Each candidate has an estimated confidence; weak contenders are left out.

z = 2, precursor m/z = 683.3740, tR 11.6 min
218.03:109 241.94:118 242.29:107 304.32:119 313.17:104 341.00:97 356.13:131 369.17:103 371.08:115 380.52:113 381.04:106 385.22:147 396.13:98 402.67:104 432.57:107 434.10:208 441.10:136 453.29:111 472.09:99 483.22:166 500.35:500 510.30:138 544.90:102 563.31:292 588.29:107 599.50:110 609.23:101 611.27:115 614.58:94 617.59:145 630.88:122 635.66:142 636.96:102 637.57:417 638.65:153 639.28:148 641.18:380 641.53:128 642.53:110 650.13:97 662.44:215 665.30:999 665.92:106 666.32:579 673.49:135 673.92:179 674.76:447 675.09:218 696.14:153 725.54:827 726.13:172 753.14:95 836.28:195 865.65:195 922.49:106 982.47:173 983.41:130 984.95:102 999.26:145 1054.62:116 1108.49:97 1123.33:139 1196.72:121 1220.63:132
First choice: AVAAAEQPKPQQK
Estimated confidence: high
Chemical formula: C59H100N18O19 | Explained intensity: 26% | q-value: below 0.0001 | Protein: Saposin B-type domain-containing protein (AB1Y20_019205, A0AB34JTT4) | Location: 55-67 | Protein's organism: Prymnesium parvum | Order not fixed by the main ion series: A1-A3, E6-Q7, P8-K9, P10-K13
Interpreted peaks: b3 = 242.29; b4 = 313.17; a5 = 356.13; y3-H2O = 385.22; y4 = 500.35; y5-NH3 = 611.27; b7 = 641.18; prec-H2O(2+) = 674.76; y6 = 725.54; y8 = 982.47; y8 iso1 = 983.41

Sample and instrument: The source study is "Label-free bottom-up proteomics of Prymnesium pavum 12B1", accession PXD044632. Sample species: Prymnesium parvum. Enzymatic digestion was performed using trypsin. Recorded with CID fragmentation (instrument: Orbitrap Fusion). Fragment tolerance: 0.5 m/z.